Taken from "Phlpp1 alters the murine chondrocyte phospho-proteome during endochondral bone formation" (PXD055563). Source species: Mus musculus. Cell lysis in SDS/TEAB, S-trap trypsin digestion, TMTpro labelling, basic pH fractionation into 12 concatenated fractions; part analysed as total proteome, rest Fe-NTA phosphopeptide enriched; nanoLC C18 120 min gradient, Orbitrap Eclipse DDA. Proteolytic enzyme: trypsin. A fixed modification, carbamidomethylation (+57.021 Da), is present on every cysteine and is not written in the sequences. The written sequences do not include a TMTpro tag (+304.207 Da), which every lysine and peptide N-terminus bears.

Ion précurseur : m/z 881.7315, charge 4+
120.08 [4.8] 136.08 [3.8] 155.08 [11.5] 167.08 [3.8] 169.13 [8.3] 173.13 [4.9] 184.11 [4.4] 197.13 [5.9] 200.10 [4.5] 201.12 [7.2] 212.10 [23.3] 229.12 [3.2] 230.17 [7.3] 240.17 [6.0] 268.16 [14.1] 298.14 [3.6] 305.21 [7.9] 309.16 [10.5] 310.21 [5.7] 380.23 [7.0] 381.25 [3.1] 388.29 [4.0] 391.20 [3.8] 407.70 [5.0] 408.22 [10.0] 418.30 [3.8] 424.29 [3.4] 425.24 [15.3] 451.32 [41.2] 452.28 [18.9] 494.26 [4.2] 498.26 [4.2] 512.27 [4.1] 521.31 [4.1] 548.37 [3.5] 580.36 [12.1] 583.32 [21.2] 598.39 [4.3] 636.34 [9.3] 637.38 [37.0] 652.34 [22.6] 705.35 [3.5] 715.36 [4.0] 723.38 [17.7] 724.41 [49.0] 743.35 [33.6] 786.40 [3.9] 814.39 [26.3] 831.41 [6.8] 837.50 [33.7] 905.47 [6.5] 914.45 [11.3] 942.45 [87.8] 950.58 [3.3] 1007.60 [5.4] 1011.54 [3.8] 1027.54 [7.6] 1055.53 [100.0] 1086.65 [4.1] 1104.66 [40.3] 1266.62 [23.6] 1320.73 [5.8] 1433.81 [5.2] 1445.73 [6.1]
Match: FMCAQLPNPVLDSISIIDTPGILSGEK
Conf.: 99%
PTMs: only the fixed ones; Chemical formula: C145[13C]14H261N33[15N]4O47S2; Precursor error: +0.2 ppm; Explained intensity: 86%; Bond coverage: 17 of 26; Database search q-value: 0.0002; Protein match: EH domain-containing protein 1 (Ehd1, Q9WVK4); Protein's organism: Mus musculus; Order not fixed by the main ion series: P7-N8, P9-I16, D18-T19
Ion assignments:
ion	m/z
immonium F	120.08
int(PG)	155.08
int(PV-CO)	169.13
int(SI-CO)	173.13
int(PN-CO)	184.11
int(PV)	197.13
int(AQ)	200.10
int(SI)	201.12
int(PN)	212.10
int(LD)	229.12
int(PGI)	268.16
whole tag	305.21
int(PNP)	309.16
int(PVL)	310.21
int(PGIL)	381.25
int(PNPV)	408.22
a1	424.29
int(PVLD)	425.24
y1	451.32
b1	452.28
int(PVLDS)	512.27
int(PNPVL)	521.31
y2	580.36
b2	583.32
int(PNPVLD)	636.34
y3	637.38
a3	715.36
y4	724.41
b3	743.35
a4	786.40
b4	814.39
y5	837.50
a5	914.45
b5	942.45
y6	950.58
y7	1007.60
a6	1027.54
b6	1055.53
y8-H2O	1086.65
y8	1104.66
b8	1266.62
y10	1320.73
y11	1433.81
b10-NH3	1445.73